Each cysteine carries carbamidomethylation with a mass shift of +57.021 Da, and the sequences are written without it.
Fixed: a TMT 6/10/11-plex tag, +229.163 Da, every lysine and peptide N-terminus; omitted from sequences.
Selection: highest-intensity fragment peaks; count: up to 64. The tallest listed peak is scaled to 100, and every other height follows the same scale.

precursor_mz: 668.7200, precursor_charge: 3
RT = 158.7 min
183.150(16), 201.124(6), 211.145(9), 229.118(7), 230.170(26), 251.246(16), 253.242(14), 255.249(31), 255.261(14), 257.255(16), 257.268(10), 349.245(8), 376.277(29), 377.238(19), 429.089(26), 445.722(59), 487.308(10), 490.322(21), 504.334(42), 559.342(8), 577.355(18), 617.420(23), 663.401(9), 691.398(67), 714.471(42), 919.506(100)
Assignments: 183.15: internal PL-CO, 201.12: internal LS, 211.15: internal PL, 229.12: internal ID, 230.17: whole tag, 349.25: a1, 376.28: y1, 377.24: b1, 487.31: y2-NH3, 490.32: b2, 504.33: y2, 559.34: b3-H2O, 577.36: b3, 617.42: y3, 663.40: a4, 691.40: b4, 714.47: y4, 919.51: b6
Peptide: FLSNIDLEEPLQK (prob. 99%)
Modified residues: only the fixed ones | Intensity explained: 71% | Cleavages seen: 9 of 12 | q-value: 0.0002

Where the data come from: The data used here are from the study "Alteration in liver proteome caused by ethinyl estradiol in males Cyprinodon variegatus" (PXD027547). The origin of the sample is Cyprinodon variegatus. Sample conditions: run type: fraction series; material: liver; sex: male; TMT mix: 5 ethinyl estradiol 100 ng/L pools and 5 solvent control (DMSO) pools; time: 7 days exposure. The sample was digested using trypsin. Recorded on LTQ Orbitrap Elite.